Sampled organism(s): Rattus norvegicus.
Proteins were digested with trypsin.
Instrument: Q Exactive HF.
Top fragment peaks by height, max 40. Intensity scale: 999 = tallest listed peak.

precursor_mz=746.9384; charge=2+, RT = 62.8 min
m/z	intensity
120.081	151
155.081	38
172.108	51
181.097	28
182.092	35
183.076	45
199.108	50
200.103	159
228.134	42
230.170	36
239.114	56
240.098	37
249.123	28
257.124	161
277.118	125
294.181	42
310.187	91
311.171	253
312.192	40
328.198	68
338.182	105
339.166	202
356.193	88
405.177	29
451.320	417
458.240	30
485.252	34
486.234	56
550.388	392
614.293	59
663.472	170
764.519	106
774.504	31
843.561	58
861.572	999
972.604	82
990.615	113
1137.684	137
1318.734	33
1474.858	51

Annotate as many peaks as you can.
- imm. F, 120.081
- a2, 172.108
- PT-H2O internal, 181.097
- b2-H2O, 182.092
- b2-NH3, 183.076
- PT internal, 199.108
- b2, 200.103
- AGV internal, 228.134
- b3-H2O, 239.114
- b3-NH3, 240.098
- FE-CO internal, 249.123
- b3, 257.124
- FE internal, 277.118
- PTI-H2O internal, 294.181
- PTI internal, 312.192
- a4, 328.198
- b4-H2O, 338.182
- b4-NH3, 339.166
- b4, 356.193
- y1, 451.320
- b5-H2O, 485.252
- b5-NH3, 486.234
- y2, 550.388
- b6-H2O, 614.293
- y3, 663.472
- y4, 764.519
- y5-H2O, 843.561
- y5, 861.572
- y6-H2O, 972.604
- y6, 990.615
- y7, 1137.684

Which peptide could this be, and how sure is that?
  QAGVFEPTIVK[TMTpro] 99%

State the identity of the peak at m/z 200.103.
You are looking at b2 at m/z 200.103, which corresponds to the first 2 residues (QA), charge 1+.

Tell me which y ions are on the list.
y1, y2, y3, y4, y5, y6 and y7.

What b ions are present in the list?
b2, b3 and b4.